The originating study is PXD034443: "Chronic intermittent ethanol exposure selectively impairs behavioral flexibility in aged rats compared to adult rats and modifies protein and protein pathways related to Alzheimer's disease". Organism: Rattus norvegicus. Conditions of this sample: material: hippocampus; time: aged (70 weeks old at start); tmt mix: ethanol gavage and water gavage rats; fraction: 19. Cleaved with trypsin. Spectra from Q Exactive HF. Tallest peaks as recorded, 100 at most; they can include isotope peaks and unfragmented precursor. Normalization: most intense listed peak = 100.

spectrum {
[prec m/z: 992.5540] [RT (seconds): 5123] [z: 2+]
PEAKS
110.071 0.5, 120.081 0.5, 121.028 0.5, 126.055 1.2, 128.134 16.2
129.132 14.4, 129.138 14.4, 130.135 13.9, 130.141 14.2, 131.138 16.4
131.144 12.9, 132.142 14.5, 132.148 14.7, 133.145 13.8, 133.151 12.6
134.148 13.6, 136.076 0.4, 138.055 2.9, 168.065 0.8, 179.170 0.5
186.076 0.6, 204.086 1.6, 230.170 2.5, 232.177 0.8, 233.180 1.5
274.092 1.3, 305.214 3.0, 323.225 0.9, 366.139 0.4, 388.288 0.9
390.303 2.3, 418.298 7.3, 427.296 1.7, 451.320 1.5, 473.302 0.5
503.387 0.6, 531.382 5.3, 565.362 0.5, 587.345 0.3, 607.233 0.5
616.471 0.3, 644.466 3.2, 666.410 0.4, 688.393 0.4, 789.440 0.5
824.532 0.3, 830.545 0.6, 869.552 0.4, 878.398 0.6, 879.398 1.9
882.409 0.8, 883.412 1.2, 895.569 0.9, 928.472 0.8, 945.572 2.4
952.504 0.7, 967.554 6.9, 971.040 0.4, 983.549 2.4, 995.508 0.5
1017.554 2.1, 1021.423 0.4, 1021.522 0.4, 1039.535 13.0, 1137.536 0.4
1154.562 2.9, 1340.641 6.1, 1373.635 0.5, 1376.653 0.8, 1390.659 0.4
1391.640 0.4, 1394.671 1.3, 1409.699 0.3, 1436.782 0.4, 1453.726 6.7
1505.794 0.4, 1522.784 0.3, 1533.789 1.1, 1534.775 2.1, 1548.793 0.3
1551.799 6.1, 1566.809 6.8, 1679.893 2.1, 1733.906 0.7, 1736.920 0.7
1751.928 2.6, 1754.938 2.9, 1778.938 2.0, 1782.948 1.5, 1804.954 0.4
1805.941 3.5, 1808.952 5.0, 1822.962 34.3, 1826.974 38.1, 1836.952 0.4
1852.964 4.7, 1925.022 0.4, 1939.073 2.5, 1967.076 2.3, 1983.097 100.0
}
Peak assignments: 451.320 is y1 +K(tmtpro) | 565.362 is y2 +N | 666.410 is y3 +T | 1017.554 is y6 +SYT | 1154.562 is y7 +D(na) | 1340.641 is y8 +W | 1453.726 is y9 +I | 1566.809 is y10 +I | 418.298 is b1 +(tmtpro)-L | 531.382 is b2 +I | 644.466 is b3 +I | 830.545 is b4 +W | 967.554 is b5 +D(na) | 1533.789 is b10 | 1137.536 is y7-NH3 | 1548.793 is y10-H2O | 390.303 is a1 | 503.387 is a2 | 616.471 is a3 | 1505.794 is a10 | 983.549 is precursor-H2O^2+ | 136.076 is Imm-Y | 305.214 is whole tag | 128.134 is reporter | 129.132 is reporter | 129.138 is reporter | 130.135 is reporter | 130.141 is reporter | 131.138 is reporter | 131.144 is reporter | 132.142 is reporter | 132.148 is reporter | 133.145 is reporter | 133.151 is reporter | 134.148 is reporter
ID: (tmtpro)-LIIWDSYTTNK(tmtpro) with a sodium ion in place of a proton (+21.982 Da); the site is not settled (90%)